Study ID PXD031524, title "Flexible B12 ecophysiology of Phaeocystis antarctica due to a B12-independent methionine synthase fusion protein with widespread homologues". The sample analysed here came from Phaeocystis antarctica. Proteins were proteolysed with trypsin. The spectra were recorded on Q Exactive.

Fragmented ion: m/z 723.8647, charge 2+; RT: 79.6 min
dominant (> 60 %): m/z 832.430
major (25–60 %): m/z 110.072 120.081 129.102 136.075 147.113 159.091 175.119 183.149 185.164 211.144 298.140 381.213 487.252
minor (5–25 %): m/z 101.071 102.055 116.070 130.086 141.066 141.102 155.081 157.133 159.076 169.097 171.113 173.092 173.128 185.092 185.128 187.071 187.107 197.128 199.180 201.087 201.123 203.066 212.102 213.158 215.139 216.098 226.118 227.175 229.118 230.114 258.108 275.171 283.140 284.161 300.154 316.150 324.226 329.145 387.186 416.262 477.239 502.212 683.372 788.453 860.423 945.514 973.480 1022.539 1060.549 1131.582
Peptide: DSLADLPGFDAAVR
Estimated probability: 99%
Elemental formula: C63H99N17O22
Mass error: -0.1 ppm
Backbone bonds with an ion: 7 of 13
Source protein: PCI domain-containing protein (PANT1444_LOCUS14966, A0A7S0HSW3)
Location: 138-151
Order taken from the database: D1-S2, P7-D10, A11-V13
Peak identities: 832.430 = y8, 120.081 = imm(F), 175.119 = y1, 298.140 = b3-H2O, 416.262 = y4, 300.154 = int(LAD), 945.514 = y9, 1060.549 = y10, 203.066 = b2, 258.108 = int(DAA), 1131.582 = y11, 316.150 = b3, 502.212 = b5, 387.186 = b4